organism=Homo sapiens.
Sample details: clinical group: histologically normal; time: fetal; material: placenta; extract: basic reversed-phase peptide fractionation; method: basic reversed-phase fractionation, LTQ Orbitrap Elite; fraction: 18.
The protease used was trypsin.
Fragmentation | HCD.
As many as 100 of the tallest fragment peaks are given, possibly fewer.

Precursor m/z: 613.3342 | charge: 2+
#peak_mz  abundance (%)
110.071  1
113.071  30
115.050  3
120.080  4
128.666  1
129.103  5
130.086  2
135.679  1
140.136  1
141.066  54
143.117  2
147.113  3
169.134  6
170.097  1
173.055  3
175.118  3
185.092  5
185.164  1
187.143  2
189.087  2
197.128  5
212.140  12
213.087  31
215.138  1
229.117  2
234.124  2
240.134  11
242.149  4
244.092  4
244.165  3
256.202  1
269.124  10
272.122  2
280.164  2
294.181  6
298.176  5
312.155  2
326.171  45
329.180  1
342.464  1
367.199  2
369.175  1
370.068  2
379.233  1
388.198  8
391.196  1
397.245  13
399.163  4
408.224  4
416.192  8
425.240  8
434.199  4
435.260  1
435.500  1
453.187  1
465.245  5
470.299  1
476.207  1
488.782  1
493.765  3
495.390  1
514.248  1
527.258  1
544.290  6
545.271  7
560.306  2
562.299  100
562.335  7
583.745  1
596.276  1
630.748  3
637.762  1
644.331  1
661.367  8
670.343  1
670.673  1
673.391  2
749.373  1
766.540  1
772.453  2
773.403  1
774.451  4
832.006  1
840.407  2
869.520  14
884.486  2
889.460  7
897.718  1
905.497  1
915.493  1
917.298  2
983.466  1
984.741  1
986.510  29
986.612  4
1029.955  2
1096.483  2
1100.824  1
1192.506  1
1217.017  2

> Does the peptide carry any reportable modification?
Modified: yes (carbamylation on the N-terminus).

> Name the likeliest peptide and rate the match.
[+43.0058]-PVPDLVPGNFK
Conf.: very high, 99%
Other possibilities: -

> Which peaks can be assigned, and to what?
mz,ion
562.299,y5
141.066,b1
326.171,internal-PDL
213.087,internal-PD
113.071,a1
212.140,a2
240.134,b2
269.124,internal-PGN
416.192,internal-PGNF
661.367,y6
425.240,internal-VPDL
545.271,y5-NH3
294.181,y2
169.134,internal-VP-CO
129.103,y1-H2O
185.092,internal-PD-CO
197.128,internal-VP
465.245,y4
774.451,y7
408.224,y3
434.199,b4-H2O
120.080,immonium F
147.113,y1
493.765,y9²⁺
130.086,y1-NH3
229.117,internal-DL
312.155,internal-VPD
391.196,y3-NH3

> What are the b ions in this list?
b1 and b2.

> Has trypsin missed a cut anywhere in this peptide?
Count: 0.